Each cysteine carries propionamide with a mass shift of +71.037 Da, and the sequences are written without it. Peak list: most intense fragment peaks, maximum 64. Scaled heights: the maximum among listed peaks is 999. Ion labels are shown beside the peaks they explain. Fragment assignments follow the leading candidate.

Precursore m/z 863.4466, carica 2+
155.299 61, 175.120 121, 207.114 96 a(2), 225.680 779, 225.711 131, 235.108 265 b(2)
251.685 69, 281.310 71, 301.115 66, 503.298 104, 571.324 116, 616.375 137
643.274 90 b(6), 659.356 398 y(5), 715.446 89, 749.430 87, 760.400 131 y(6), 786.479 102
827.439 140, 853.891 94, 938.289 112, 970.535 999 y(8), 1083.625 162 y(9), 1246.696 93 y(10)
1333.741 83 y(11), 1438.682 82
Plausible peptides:
1) YAASSYLPLTPTQWK (99%)
Monoisotopic mass: 1724.8774 Da
Intensity explained: 50%
Stretches of unproven order: Y1-A2, A3-S4, P8-L9, P11-K15

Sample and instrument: The peptides result from digestion with trypsin. Measured on Orbitrap Exploris 240 (HCD).